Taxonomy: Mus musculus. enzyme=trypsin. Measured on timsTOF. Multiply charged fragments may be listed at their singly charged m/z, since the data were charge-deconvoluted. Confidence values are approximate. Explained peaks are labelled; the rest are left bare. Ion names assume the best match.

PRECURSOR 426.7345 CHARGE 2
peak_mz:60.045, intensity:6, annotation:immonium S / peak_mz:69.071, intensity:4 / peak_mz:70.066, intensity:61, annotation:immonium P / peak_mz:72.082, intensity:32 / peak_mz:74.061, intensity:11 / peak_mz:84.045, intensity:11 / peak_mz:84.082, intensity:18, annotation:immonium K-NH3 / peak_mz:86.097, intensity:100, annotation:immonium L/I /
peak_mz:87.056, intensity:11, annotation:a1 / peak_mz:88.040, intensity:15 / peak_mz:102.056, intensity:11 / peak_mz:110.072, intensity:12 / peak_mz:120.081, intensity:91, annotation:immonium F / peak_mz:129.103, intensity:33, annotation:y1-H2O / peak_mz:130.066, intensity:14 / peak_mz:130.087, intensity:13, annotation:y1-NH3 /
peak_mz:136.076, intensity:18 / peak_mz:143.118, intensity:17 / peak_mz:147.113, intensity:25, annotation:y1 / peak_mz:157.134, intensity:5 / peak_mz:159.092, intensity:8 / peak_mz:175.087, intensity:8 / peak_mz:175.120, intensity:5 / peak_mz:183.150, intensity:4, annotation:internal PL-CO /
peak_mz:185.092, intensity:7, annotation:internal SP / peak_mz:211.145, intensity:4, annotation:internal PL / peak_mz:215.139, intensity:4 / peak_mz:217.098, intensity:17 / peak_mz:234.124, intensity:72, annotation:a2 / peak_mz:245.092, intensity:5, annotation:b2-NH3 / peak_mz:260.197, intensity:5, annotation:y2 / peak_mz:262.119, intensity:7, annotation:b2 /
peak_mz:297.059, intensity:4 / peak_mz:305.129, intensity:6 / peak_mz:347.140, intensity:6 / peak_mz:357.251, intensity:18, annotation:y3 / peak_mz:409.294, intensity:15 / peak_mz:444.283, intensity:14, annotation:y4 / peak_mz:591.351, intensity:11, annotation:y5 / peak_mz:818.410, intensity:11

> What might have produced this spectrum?
1. NFFSPLK (99%)

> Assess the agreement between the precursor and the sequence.
Referenced to the computed m/z of 426.7343, the error is +0.4 ppm.

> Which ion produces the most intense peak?
m/z 86.097 corresponds to immonium L/I, i.e. the immonium ion of leucine or isoleucine.

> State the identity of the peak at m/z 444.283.
The ion observed at m/z 444.283 is y4. It represents the last 4 residues (SPLK), charge 1+.